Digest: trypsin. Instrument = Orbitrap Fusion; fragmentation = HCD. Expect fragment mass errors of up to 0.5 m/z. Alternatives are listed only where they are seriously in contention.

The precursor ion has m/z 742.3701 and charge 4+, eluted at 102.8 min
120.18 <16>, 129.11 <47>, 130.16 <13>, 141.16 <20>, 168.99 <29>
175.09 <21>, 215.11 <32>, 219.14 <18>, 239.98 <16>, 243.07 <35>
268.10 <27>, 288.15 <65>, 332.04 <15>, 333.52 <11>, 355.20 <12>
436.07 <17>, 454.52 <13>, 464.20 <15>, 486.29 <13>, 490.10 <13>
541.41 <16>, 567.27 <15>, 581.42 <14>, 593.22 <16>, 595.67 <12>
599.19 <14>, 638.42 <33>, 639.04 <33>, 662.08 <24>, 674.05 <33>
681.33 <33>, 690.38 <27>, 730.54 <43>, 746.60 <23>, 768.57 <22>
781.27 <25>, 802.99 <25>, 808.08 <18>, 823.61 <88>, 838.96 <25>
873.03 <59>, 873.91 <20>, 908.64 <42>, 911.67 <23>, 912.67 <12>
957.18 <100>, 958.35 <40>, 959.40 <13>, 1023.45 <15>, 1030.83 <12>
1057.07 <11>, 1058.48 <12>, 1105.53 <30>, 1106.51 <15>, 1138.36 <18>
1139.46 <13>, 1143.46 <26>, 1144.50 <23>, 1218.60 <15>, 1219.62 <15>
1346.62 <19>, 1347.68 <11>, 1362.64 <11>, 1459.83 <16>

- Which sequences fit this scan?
  - AFLHAGQESSDFAILLKDLETSCSDIR	high, 99%

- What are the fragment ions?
  175.09 = y1, 288.15 = y2, 490.10 = y4, 593.22 = y5, 781.27 = y7, 1023.45 = y9, 1138.36 = y10, 690.38 = y12^2, 838.96 = y15^2, 1057.07 = y19^2, 219.14 = b2, 332.04 = b3, 1143.46 = b11, 681.33 = b13^2, 1362.64 = y12-17, 120.18 = F immonium, 1139.46 = y10 M+1, 1144.50 = b11 M+1